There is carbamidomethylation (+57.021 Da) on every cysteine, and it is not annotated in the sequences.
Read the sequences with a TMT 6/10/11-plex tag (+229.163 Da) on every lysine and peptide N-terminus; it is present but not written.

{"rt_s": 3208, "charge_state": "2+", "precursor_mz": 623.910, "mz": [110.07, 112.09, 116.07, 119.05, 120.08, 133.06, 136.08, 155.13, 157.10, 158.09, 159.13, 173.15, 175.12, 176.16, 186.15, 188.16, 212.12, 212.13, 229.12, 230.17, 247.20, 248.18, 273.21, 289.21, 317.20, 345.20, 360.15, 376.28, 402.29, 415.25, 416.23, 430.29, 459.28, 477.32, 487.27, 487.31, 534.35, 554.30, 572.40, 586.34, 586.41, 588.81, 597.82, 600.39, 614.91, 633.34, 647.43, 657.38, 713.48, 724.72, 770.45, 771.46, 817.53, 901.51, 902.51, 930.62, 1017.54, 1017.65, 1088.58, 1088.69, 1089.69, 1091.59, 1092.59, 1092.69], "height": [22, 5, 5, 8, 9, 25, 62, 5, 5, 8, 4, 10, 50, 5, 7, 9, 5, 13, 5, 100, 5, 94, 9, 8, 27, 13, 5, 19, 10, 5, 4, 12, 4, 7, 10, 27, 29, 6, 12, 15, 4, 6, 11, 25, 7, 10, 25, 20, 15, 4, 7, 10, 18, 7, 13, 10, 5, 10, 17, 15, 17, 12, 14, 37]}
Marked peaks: 376.28 -> y1 +K, 477.32 -> y2 +T, 534.35 -> y3 +G, 647.43 -> y4 +L, 817.53 -> y6 +GI, 930.62 -> y7 +I, 317.20 -> b1 +S, 430.29 -> b2 +I, 487.31 -> b3 +G, 600.39 -> b4 +I, 713.48 -> b5 +L, 289.21 -> a1, 402.29 -> a2, 572.40 -> a4, 614.91 -> parent-H2O++, 230.17 -> tag ion
Matches:
  SIGILGTK (0.99)
Molecular formula: C51[13C]8H105N11[15N]2O15
Share of listed intensity explained: 35%
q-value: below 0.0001
Protein match: Large ribosomal subunit protein uL3 (rplC, Q31L07)
Protein's organism: Synechococcus elongatus
Neutral mass: 1245.805 Da
Residues the ladder does not order: none
Likely co-fragmented peptide: DAAVAIVSDR (2+, m/z 623.35): 175.12 -> y1, 416.23 -> b2, 487.27 -> b3, 586.34 -> b4, 657.38 -> b5, 901.51 -> y9

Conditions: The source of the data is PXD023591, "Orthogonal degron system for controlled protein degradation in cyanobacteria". The specimen is from Synechococcus elongatus PCC 7942 = FACHB-805. Recorded for this sample: strain: PCC 7942; method: TMT labelling, nanoLC-MS/MS Q Exactive HF-X, HCD DDA; mixed conditions: uninduced, 2 h induced, 4 h induced degron system (3 replicates each). Peptides were generated by digestion with trypsin.